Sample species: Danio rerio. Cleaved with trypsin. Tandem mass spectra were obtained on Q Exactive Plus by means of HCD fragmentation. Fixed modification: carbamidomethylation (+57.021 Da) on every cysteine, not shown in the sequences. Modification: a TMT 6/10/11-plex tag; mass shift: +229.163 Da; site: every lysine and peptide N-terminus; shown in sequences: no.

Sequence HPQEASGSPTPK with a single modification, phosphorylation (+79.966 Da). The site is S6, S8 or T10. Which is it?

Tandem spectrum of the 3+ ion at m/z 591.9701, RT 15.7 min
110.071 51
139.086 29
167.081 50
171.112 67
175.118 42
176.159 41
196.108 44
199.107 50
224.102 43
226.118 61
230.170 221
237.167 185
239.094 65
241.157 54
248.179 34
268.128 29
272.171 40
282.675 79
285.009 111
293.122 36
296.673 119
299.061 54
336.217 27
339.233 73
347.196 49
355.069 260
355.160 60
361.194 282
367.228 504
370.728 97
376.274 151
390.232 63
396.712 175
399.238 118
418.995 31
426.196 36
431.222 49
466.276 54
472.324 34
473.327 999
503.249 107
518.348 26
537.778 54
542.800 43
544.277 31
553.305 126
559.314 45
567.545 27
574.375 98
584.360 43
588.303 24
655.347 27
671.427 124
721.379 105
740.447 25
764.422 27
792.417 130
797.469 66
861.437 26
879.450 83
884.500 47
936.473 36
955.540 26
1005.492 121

So it is S8: HPQEASGS(ph)PTPK. Checked against b6 at 879.450 and b7 at 936.473: S8 fits, no fit for S6. Modification at S8 explains y4^2 at 336.217, y3 at 574.375 and y4 at 671.427; modification at T10 does not.

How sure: 99%
Explained peaks: 473.327: y2, 367.228: b1, 361.194: b4^2, 230.170: whole tag, 237.167: y2^2, 396.712: b5^2, 376.274: y1, 792.417: b5, 671.427: y4, 1005.492: b8-H3PO4, 296.673: b3^2, 399.238: y6-H3PO4^2, 503.249: b8-H3PO4^2, 721.379: b4, 574.375: y3, 370.728: y5-H3PO4^2, 879.450: b6, 339.233: a1, 171.112: internal PT-CO, 797.469: y6-H3PO4, 226.118: internal PQ, 355.160: internal PQE, 110.071: imm(H), 199.107: internal PT, 431.222: b6-H2O^2, 884.500: y7-H3PO4, 559.314: p-H3PO4^3, 936.473: b7, 426.196: internal PQEA, 764.422: a5, 655.347: y11-H3PO4^2, 336.217: y4^2, 861.437: b6-H2O, 955.540: y8-H3PO4, 740.447: y5-H3PO4